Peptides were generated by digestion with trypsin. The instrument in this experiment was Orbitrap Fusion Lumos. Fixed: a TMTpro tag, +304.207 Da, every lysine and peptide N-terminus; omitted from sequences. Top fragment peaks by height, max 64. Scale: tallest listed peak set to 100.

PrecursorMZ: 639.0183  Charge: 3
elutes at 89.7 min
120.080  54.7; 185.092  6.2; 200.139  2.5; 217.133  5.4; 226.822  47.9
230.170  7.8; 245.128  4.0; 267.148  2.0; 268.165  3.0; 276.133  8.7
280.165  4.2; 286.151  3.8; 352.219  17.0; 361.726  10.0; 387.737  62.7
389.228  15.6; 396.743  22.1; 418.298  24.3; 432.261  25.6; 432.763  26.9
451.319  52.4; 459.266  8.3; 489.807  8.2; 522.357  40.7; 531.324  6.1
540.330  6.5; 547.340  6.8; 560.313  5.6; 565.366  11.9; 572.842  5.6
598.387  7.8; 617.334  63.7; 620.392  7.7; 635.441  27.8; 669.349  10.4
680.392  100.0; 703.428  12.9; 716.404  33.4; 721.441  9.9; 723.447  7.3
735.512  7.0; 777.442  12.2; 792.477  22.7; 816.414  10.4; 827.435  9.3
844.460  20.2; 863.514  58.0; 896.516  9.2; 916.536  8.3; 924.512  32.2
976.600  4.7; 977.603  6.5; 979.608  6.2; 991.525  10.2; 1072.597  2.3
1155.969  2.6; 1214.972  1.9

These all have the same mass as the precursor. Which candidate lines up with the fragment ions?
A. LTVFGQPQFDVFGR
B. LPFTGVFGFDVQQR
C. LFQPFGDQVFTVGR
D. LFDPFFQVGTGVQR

The answer is D, LFDPFFQVGTGVQR.

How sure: very high
Ion assignments: 120.080 [immonium F], 286.151 [y2-NH3], 418.298 [b1], 459.266 [y4], 560.313 [y5], 565.366 [b2], 617.334 [y6], 680.392 [b3], 716.404 [y7], 777.442 [b4], 827.435 [y8-NH3], 844.460 [y8], 896.516 [a5], 924.512 [b5], 991.525 [y9]
Another precursor seems to contribute: TTLTAAITTVLAK (3+, m/z 638.07): 451.319 [y1], 522.357 [y2], 620.392 [b3], 635.441 [y3], 721.441 [b4], 792.477 [b5], 863.514 [b6], 976.600 [b7]